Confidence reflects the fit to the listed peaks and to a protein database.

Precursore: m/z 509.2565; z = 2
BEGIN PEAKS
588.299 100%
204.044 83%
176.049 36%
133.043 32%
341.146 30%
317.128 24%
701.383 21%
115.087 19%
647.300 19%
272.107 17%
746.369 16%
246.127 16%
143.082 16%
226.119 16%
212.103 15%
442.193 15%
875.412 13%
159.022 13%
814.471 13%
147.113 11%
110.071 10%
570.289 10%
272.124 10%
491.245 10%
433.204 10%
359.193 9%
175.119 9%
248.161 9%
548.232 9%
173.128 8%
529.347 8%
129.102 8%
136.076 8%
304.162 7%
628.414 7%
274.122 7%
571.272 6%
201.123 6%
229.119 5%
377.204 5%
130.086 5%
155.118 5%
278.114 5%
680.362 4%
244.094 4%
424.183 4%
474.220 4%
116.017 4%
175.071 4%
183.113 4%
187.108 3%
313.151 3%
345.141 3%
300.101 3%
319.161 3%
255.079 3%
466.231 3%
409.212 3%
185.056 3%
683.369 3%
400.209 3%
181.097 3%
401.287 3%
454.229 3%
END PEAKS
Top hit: [+43.0058]-C[+57.0215]IIPNETK
Reliability: moderate, 70%
Could also be: [+43.0058]-C[+57.0215]LIPNETK (very weak, 30%)
The sequence fits with Ile and with Leu.
Precursor neutral mass: 1016.498 Da
What each peak is (best match): y5 at 588.299 | b1 at 204.044 | a1 at 176.049 | imm(C(cam)) at 133.043 | internal PNE at 341.146 | b2 at 317.128 | y6 at 701.383 | y4++ at 246.127 | internal PN at 212.103 | internal PNET at 442.193 | y7 at 814.471 | y1 at 147.113 | y5-H2O at 570.289 | y4 at 491.245 | y3-H2O at 359.193 | y2 at 248.161 | y1-H2O at 129.102 | y5-NH3 at 571.272 | y3 at 377.204 | y1-NH3 at 130.086 | internal NE at 244.094 | y4-NH3 at 474.220 | internal NET at 345.141 | y6-H2O at 683.369 | internal IPNE at 454.229

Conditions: In terms of species, the sample is from Homo sapiens. Conditions of this sample: clinical group: histologically normal; time: adult; material: esophagus; extract: basic reversed-phase peptide fractionation; method: basic reversed-phase fractionation, LTQ Orbitrap Velos; fraction: 19. The protein sample was treated with trypsin for digestion. Tandem mass spectra were obtained by HCD.